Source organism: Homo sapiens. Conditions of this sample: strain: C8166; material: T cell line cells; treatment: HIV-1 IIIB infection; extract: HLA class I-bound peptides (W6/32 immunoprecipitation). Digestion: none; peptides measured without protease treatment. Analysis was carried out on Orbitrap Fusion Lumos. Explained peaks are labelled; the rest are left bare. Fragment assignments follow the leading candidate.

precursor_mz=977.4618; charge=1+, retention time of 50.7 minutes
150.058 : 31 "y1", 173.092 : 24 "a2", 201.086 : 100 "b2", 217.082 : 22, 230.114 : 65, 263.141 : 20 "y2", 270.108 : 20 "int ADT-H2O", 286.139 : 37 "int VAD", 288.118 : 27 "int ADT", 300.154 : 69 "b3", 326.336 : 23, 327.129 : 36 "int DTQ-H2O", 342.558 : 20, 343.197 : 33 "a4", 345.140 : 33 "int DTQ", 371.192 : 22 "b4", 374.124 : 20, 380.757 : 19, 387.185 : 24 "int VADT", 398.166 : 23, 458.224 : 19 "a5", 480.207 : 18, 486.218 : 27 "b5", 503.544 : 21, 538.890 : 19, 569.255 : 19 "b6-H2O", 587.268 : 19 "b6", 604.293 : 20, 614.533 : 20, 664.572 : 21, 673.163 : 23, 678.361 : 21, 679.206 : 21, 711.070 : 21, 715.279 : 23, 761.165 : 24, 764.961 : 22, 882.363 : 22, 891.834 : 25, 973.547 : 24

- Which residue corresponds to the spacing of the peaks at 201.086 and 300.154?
  The distance between the peaks is 99.068, which fits the residue mass of valine (V), 99.068.

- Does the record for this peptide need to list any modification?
  No reportable modification.

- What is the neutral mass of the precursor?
  976.455 Da, from (m/z − 1.00728) × 1.

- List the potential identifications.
  AEVADTQLM
P(correct): 0.99

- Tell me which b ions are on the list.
  b2, b3, b4, b5 and b6.

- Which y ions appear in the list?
  y1 and y2.

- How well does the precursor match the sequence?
  The mass error is +1.0 ppm, as the calculated m/z is 977.4608.

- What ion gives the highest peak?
  m/z 201.086 is assigned as b2, that is, the first 2 residues (AE), charge 1+.